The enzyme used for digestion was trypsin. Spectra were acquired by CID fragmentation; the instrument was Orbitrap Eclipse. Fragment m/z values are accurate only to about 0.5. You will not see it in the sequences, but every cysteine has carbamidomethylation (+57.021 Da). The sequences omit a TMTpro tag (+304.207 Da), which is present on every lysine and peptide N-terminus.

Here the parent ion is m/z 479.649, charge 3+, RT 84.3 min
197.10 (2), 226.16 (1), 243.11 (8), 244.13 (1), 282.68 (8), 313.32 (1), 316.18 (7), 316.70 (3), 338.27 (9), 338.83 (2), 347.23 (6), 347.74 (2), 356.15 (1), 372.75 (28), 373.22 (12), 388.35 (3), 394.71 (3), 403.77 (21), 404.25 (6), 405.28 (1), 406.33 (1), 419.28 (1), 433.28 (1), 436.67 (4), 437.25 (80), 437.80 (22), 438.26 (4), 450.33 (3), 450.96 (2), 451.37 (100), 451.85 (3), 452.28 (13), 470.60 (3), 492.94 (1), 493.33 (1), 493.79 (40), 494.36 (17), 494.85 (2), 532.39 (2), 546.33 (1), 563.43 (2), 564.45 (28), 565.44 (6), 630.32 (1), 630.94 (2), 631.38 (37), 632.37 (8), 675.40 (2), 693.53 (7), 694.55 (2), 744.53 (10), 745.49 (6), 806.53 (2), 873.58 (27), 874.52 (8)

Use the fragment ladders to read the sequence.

Precursor m/z 479.649, charge 3+, neutral mass 1435.925 Da.

y ladder, read from the C-terminal end, beginning with water plus a proton (19.018):
y1 451.37: +432.35 = K(+304.21)
y2 564.45: +113.08 = L/I
y3 693.53: +129.08 = E
y4 806.53: +113.00 = L/I
Spacing between the final y ion and MH+: 630.40 = tentatively Y + Y, after taking off the terminal +304.21

From the N-terminus, the b series, with one proton (1.007) as its origin:
b2 532.39: +531.38 = a gap (could be A + R, or L/I + N, or Q + V, after taking off the terminal +304.21, in either order)
b3 631.38: +98.99 = V
b4 744.53: +113.15 = L/I
b5 873.58: +129.05 = E
Delta mass, final b ion to full peptide (MH+ minus water): 545.34 = a gap (could be K(+304.21) + L/I, in either order)

What the steps support is <531.38>VLELK; they leave the rest open. I and L are not distinguished.

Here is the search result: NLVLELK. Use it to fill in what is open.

[TMTpro]-NL weighs 531.334, for the gap of 531.38.
Total: 1435.926 Da calculated, 1435.925 Da from the precursor.

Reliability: 0.99
Interpreted peaks:
y2(2+) 282.68
y3(2+) 347.23
b4(2+) 372.75
y4(2+) 403.77
b5(2+) 437.25
y1 451.37
b6(2+) 493.79
b2 532.39
y2 564.45
y2 13C 565.44
b3 631.38
b3 13C 632.37
y3 693.53
y3 13C 694.55
b4 744.53
b4 13C 745.49
y4 806.53
b5 873.58
b5 13C 874.52